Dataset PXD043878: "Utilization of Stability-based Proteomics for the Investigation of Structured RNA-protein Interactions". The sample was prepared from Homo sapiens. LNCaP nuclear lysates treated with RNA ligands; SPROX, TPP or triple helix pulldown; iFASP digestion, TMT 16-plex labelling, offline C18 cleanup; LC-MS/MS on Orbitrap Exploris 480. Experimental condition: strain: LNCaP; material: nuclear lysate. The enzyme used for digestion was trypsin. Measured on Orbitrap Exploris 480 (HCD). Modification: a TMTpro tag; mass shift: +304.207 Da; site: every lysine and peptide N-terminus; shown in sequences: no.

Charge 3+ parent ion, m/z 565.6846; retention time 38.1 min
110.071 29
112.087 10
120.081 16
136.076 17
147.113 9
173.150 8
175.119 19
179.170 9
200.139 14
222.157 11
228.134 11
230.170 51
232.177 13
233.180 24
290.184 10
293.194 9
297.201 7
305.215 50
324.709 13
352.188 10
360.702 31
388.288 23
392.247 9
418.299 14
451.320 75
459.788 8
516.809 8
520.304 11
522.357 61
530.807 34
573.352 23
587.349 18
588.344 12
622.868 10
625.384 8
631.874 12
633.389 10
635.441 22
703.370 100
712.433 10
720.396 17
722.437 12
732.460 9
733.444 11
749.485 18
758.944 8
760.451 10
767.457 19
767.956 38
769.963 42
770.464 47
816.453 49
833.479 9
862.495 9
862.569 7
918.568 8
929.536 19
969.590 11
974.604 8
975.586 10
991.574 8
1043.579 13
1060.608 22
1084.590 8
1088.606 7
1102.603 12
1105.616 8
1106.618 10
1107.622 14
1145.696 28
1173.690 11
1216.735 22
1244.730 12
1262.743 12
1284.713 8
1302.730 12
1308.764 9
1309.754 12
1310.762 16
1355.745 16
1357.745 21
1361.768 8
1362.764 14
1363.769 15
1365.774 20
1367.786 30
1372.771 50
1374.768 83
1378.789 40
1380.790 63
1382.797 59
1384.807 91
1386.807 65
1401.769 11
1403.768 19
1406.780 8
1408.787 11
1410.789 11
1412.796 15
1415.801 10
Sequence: SGRDLINLAK
Assignment confidence: very strong
Modifications: only the fixed ones | Formula: C62[13C]14H133N17[15N]4O21 | Monoisotopic mass: 1694.0336 Da | Bond coverage: 7 of 9 | Neutral mass: 1694.032 Da | Stretches of unproven order: G2-D4
Labelled peaks: 451.320 -> y_1, 522.357 -> y_2, 635.441 -> y_3, 749.485 -> y_4, 862.569 -> y_5, 392.247 -> b_1, 720.396 -> b_4, 360.702 -> b_4++, 833.479 -> b_5, 1060.608 -> b_7, 530.807 -> b_7++, 1173.690 -> b_8, 587.349 -> b_8++, 1244.730 -> b_9, 622.868 -> b_9++, 732.460 -> y_4-NH3, 588.344 -> b_3-NH3, 703.370 -> b_4-NH3, 352.188 -> b_4-NH3++, 816.453 -> b_5-NH3, 929.536 -> b_6-NH3, 1043.579 -> b_7-NH3, 1145.696 -> a_8, 1216.735 -> a_9, 112.087 -> imm R-NH3, 305.215 -> whole tag